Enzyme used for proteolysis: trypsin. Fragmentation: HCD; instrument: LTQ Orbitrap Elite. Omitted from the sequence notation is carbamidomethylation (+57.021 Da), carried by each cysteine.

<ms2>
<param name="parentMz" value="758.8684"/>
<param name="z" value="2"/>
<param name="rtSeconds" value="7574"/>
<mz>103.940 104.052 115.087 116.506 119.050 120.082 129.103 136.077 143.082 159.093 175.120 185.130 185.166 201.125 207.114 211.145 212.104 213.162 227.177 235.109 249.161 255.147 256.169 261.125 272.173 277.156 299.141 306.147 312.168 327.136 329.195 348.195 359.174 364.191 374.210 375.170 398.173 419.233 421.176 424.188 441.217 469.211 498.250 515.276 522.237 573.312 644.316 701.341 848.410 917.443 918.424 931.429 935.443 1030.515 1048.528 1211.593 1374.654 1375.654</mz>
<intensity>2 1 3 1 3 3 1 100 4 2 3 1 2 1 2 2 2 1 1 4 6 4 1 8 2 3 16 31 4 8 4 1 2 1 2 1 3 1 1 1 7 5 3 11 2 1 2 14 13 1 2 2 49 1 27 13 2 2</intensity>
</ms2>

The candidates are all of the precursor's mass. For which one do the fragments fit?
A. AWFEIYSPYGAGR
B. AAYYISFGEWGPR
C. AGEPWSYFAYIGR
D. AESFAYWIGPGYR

Answer: B

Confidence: 0.99
Fragment assignments:
175.120  y1
272.173  y2
329.195  y3
515.276  y4
644.316  y5
701.341  y6
848.410  y7
935.443  y8
1048.528  y9
1211.593  y10
1374.654  y11
143.082  b2
306.147  b3
469.211  b4
255.147  y2-NH3
312.168  y3-NH3
498.250  y4-NH3
918.424  y8-NH3
1030.515  y9-H2O
115.087  a2
441.217  a4
201.125  IS internal
207.114  AY-CO internal
235.109  AY internal
249.161  YI-CO internal
277.156  YI internal
299.141  YY-CO internal
327.136  YY internal
348.195  ISF internal
364.191  YIS internal
398.173  AYY internal
421.176  SFGE internal
120.082  Imm-F
136.077  Imm-Y
159.093  Imm-W
1375.654  y11 M+1